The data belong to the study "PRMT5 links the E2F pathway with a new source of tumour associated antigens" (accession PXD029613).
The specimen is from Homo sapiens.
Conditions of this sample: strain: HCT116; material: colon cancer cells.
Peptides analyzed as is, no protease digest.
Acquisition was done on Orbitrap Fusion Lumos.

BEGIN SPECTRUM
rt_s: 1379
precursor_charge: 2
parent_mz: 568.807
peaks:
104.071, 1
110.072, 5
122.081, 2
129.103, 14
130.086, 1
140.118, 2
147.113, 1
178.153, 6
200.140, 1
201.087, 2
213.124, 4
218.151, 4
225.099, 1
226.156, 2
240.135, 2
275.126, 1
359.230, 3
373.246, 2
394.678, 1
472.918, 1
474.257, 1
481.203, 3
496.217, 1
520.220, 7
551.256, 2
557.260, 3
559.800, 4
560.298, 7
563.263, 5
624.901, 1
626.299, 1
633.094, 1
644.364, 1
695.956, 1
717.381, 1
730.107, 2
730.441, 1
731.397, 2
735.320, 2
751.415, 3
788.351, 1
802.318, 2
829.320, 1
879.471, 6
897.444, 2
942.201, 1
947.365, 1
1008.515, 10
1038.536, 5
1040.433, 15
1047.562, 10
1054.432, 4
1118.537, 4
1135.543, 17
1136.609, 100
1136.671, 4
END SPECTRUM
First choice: KEQTFREKA
Probability: 0.99
Mods: none
Molecular formula: C49H81N15O16
Bond coverage: 5 of 8
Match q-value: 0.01
Source protein: 2-hydroxyacyl-CoA lyase 2 (ILVBL, A1L0T0)
Location: 429-437
Protein's organism: Homo sapiens
Observed mass: 1135.599 Da
Fragment annotation:
precursor	1136.609
b8	1047.562
y8	1008.515
precursor-NH3²⁺	560.298
y7	879.471
y2	218.151
precursor-H2O²⁺	559.800
y6	751.415
b2-H2O	240.135
y2-H2O	200.140